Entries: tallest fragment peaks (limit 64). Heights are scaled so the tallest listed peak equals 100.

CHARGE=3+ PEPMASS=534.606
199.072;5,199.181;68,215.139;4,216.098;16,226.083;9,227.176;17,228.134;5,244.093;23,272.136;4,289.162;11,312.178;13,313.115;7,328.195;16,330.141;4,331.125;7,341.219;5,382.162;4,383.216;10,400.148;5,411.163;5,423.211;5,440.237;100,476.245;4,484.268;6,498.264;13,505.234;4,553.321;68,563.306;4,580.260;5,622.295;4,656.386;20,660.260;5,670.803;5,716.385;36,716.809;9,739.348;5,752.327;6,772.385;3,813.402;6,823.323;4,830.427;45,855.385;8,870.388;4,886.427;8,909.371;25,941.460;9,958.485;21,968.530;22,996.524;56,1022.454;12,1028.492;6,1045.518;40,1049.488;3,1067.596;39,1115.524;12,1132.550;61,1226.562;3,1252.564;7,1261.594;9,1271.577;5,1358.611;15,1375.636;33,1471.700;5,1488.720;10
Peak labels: y2 = 312.178, y3 = 383.216, y4 = 440.237, y5 = 553.321, y6 = 716.385, y7 = 830.427, y8 = 958.485, y9 = 1045.518, y10 = 1132.550, y11 = 1261.594, y12 = 1375.636, y13 = 1488.720, b2 = 227.176, b3 = 341.219, b7 = 772.385, b8 = 886.427, b9 = 1049.488, y4-NH3 = 423.211, y7-NH3 = 813.402, y8-NH3 = 941.460, y9-NH3 = 1028.492, y10-NH3 = 1115.524, y11-H2O++ = 622.295, y12-NH3 = 1358.611, y13-NH3 = 1471.700, a2 = 199.181, int(SQ) = 216.098, int(NE-H2O) = 226.083, int(IN) = 228.134, int(NE) = 244.093, int(NES-H2O) = 313.115, int(SQN) = 330.141, int(NES) = 331.125
Proposed peptide: IINESSQNYIGAHR
Estimated probability: 99%
Not ruled out: none
Elemental formula: C68H108N22O23 | Monoisotopic mass: 1600.7958 Da | Matched intensity: 68% | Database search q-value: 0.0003 | From protein: ARF guanine-nucleotide exchange factor 2 (GEA2, P39993) | Protein's organism: Saccharomyces cerevisiae | Neutral mass: 1600.796 Da | Peptide ends: one end was not made by the enzyme

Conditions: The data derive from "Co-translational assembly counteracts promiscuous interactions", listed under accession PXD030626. Sample origin: Saccharomyces cerevisiae. Sample conditions: material: affinity pull-down eluate. Proteins were cut into peptides with trypsin. Spectrometer: Orbitrap Fusion Lumos. Charge deconvolution was applied to those fragments whose charge was readable.